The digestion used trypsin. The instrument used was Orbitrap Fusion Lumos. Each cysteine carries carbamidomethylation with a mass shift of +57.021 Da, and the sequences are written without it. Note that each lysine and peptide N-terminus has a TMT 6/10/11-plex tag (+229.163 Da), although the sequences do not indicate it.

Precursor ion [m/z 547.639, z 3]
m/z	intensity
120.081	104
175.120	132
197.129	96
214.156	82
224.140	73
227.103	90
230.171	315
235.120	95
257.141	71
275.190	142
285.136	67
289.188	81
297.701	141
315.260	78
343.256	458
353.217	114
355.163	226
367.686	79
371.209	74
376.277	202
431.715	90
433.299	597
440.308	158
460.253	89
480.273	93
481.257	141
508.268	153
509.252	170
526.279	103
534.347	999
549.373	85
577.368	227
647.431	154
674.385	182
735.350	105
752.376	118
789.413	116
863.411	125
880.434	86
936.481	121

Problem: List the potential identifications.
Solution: LPHQFDTLVGER
How sure: almost certain, 99%

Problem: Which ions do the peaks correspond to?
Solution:
mz,ion
175.120,y1
460.253,y4
674.385,y6
789.413,y7
936.481,y8
343.256,b1
440.308,b2
577.368,b3
289.188,b3²⁺
353.217,b4²⁺
526.279,b7-NH3²⁺
315.260,a1
549.373,a3
120.081,imm. F
230.171,tag ion